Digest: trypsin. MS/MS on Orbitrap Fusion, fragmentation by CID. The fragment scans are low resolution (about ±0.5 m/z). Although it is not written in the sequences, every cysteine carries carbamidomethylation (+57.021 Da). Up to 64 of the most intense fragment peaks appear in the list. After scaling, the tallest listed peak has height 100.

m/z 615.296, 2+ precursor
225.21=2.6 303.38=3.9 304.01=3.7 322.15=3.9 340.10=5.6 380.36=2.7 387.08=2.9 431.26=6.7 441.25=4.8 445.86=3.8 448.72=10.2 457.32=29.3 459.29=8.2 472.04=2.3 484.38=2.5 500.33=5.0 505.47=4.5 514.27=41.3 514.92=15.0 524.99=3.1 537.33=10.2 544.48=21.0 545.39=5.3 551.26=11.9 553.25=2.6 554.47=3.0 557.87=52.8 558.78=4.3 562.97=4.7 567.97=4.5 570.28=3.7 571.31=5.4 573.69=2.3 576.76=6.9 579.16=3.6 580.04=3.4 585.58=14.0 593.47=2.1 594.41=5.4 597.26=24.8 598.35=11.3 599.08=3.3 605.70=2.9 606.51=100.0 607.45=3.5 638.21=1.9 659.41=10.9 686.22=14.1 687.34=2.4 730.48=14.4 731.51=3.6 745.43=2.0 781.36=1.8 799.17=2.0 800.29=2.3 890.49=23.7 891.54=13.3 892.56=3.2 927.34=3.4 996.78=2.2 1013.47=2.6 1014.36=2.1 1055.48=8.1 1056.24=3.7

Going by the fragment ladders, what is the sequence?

Neutral mass 1228.577 Da (precursor m/z 615.296, 2+).

Beginning at water plus a proton (19.018), read the y ions from the C-terminus:
y2 303.38: +284.36 = perhaps F + H, or H + M(+15.99), or K/Q + R (order unknown)
y3 431.26: +127.88 = K/Q
y4 544.48: +113.22 = L/I
y5 659.41: +114.93 = D
y6 730.48: +71.07 = A
y7 890.49: +160.01 = C(+57.02)
MH+ minus the last y ion: 339.09 = a gap that this step does not resolve

Reading the b ions from the N-terminus, with a proton (1.007) as the start:
b(n) 340.10: +339.09 = a gap that this step does not resolve
b(n) 500.33: +160.23 = C(+57.02)
b(n) 571.31: +70.98 = A
b(n) 686.22: +114.91 = D
b(n) 927.34: +241.12 = perhaps K/Q + L/I (order unknown)
b(n) 1055.48: +128.14 = K/Q
Between the last b ion and the whole peptide (MH+ - H2O): 156.09 = R

From these steps alone: <gap 339.09>CADL(K/Q)(K/Q)R. I and L are not distinguished.

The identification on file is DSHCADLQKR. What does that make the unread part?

The gap of 339.09 is DSH, calculated 339.118.
The whole peptide comes to 1228.562 Da, against 1228.577 measured.

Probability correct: 99%
Peak identities: {"303.38": "y2+", "431.26": "y3+", "544.48": "y4+", "659.41": "y5+", "730.48": "y6+", "890.49": "y7+", "445.86": "y7++", "514.27": "y8++", "557.87": "y9++", "340.10": "b3+", "500.33": "b4+", "571.31": "b5+", "686.22": "b6+", "927.34": "b8+", "1055.48": "b9+", "322.15": "b3-H2O+", "553.25": "b5-H2O+", "781.36": "b7-H2O+", "606.51": "p-H2O++", "545.39": "y4+ isotope", "687.34": "b6+ isotope", "731.51": "y6+ isotope", "891.54": "y7+ isotope"}